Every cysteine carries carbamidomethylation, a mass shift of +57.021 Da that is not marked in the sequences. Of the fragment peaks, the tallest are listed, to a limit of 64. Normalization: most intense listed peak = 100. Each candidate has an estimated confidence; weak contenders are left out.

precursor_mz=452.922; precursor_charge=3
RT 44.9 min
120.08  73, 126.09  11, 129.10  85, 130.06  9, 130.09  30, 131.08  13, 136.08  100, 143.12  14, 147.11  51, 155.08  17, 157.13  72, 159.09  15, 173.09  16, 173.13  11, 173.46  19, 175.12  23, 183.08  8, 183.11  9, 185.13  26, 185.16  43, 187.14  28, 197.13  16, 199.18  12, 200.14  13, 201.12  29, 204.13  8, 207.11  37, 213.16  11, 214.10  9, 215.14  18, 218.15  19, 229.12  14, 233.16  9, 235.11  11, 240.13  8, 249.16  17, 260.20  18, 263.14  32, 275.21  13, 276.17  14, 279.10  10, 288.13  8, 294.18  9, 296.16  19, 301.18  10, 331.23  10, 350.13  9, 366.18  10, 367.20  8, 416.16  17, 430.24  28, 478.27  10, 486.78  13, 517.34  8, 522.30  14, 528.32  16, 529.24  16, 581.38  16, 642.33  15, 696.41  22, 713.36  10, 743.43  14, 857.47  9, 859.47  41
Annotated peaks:
- 129.10: y1-18
- 130.09: y1-17
- 136.08: immonium Y
- 147.11: y1
- 173.09: a2
- 183.08: b2-18
- 200.14: y2-18
- 201.12: y2-17
- 218.15: y2
- 296.16: b3-18
- 331.23: y3
- 366.18: int(DHI)
- 367.20: b4-18
- 416.16: int(YDH)
- 430.24: y7^2
- 478.27: y8-17^2
- 486.78: y8^2
- 522.30: y9^2
- 529.24: int(IYDH)
- 581.38: y5
- 696.41: y6
- 859.47: y7
Putative IDs:
1. EALAIYDHIIAK, high, 99%
Calculated monoisotopic mass: 1355.7449 Da | Matched intensity: 43% | Bonds covered: 8 of 11 | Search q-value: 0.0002 | Observed mass: 1355.744 Da

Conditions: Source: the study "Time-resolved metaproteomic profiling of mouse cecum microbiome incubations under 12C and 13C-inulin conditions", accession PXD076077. Digestion: trypsin. The mass spectrometer used was Orbitrap Fusion, with HCD as the fragmentation method.